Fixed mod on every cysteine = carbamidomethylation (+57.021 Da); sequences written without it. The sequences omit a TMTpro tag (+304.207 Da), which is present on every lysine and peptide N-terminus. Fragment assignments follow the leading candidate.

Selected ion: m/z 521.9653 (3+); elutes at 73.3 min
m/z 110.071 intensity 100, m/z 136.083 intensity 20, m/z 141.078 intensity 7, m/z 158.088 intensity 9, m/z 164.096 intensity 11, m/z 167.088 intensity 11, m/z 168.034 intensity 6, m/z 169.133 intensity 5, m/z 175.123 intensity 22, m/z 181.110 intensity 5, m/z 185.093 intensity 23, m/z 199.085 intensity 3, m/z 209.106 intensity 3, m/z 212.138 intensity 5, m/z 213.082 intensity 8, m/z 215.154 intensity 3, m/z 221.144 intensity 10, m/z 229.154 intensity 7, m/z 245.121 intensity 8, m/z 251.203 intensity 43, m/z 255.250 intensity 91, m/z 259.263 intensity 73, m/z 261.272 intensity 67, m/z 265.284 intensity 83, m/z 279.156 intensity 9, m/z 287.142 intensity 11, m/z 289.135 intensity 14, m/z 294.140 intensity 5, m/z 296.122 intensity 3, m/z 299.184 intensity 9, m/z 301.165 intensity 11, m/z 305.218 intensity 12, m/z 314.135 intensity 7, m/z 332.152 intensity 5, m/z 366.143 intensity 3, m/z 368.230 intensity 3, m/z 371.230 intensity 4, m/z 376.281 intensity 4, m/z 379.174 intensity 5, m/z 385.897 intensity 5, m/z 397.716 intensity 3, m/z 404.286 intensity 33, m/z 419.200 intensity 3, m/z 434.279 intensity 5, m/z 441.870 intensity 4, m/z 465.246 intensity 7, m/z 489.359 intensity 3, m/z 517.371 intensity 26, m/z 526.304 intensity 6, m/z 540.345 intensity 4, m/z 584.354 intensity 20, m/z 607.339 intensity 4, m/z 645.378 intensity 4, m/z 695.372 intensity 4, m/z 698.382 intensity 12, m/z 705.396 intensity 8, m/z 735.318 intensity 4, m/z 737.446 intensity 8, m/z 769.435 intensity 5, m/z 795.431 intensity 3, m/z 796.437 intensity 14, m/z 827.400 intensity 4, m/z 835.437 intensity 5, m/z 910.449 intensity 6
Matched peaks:
698.382	y6
795.431	y7 +P
910.449	y8 +D
404.286	b1 +V
517.371	b2 +I
376.281	a1
110.071	immonium H
Proposed sequence: VIHDPDTLPPR
Conf.: 95%
Mods: only the fixed ones; Formula: C64[13C]7H115N17[15N]2O20; Calculated mass: 1562.8741 Da; Precursor error: -0.0 ppm; Bonds covered: 5 of 10; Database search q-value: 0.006; Measured neutral mass: 1562.874 Da

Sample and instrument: The biological material was derived from Cricetulus griseus. Digestion: trypsin. MS instrument: timsTOF Pro.